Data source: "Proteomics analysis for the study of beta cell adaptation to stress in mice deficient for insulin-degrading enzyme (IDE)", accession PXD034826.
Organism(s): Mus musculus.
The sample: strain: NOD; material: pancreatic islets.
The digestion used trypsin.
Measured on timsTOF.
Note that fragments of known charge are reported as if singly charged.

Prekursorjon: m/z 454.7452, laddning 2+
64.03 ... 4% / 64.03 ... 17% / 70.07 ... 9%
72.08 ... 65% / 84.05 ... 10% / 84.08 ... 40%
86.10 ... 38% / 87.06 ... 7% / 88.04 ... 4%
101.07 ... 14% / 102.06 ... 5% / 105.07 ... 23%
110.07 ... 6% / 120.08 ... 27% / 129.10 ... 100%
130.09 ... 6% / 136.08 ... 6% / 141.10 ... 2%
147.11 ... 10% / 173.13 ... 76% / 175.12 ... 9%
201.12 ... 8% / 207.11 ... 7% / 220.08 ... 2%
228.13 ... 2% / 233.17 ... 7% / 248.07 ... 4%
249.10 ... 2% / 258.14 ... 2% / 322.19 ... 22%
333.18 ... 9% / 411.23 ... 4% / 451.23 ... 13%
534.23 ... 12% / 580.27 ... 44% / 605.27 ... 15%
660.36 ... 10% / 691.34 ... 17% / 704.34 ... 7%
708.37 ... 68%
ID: SLKEEFR (confidence 99%)
Calculated mass: 907.4763 Da; Mass error: -0.5 ppm; Share of listed intensity explained: 52%; From protein: ERO1-like protein beta (Ero1b, Q8R2E9); Location: 372-378; Order taken from the database: none
Fragment ions:
mz,ion
84.05,imm(E-H2O)
84.08,imm(K-NH3)
86.10,imm(L/I)
102.06,imm(E)
120.08,imm(F)
173.13,a2
175.12,y1
201.12,b2
258.14,KE internal
322.19,y2
411.23,y6(2+)
451.23,y3
580.27,y4
691.34,y5-NH3
708.37,y5